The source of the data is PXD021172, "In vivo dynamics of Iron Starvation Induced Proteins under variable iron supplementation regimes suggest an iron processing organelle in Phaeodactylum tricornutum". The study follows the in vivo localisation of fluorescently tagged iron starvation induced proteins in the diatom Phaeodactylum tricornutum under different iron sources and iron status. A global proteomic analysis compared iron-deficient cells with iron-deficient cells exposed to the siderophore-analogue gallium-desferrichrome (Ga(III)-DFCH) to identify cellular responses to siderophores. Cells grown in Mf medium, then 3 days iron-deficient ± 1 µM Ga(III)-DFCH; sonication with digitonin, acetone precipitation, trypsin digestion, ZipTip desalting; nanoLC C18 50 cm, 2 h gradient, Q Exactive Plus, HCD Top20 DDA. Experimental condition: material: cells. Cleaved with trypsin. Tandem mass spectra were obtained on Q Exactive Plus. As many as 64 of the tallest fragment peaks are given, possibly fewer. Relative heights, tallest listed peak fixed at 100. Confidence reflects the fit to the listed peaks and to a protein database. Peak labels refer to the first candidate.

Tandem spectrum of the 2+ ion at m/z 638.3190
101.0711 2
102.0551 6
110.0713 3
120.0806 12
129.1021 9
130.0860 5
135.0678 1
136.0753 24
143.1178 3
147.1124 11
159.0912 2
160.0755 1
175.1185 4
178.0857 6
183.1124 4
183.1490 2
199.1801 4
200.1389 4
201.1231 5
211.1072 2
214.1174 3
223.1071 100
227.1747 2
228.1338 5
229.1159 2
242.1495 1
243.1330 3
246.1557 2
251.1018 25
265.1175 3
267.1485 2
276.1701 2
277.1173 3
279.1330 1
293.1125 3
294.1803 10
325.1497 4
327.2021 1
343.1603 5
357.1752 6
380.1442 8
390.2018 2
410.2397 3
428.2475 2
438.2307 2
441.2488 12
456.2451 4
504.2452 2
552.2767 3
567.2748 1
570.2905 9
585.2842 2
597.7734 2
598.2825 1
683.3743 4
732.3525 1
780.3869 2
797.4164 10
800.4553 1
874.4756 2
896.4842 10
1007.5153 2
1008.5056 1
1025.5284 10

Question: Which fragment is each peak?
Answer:
147.11 y1+
294.18 y2+
441.25 y3+
570.29 y4+
683.37 y5+
797.42 y6+
896.48 y7+
1025.53 y8+
251.10 b2+
380.14 b3+
129.10 y1-H2O+
130.09 y1-NH3+
276.17 y2-H2O+
552.28 y4-H2O+
780.39 y6-NH3+
1007.52 y8-H2O+
1008.51 y8-NH3+
223.11 a2+
200.14 internal NI-CO
201.12 internal EV-CO
211.11 internal EV-H2O
214.12 internal VN
228.13 internal NI
229.12 internal EV
243.13 internal IE
265.12 internal YE-CO
277.12 internal EF
293.11 internal YE
325.15 internal EVN-H2O
327.20 internal VNI
343.16 internal EVN
357.18 internal NIE
390.20 internal IEF
456.25 internal EVNI
504.25 internal NIEF
102.06 imm(E)
120.08 imm(F)
136.08 imm(Y)

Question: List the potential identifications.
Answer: SYEVNIEFFK (confidence 99%)

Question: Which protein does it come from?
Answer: CS domain-containing protein (PHATRDRAFT_42757, B7FPF4), residues 52 to 61.

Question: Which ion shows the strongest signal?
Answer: The signal at m/z 223.1071 corresponds to a2+, namely the first 2 residues (SY), charge 1+, minus CO.

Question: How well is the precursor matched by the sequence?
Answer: Calc. m/z 638.3164, error +4.0 ppm.

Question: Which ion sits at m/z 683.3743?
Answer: The ion at m/z 683.3743 is y5+, corresponding to the last 5 residues (IEFFK), charge 1+.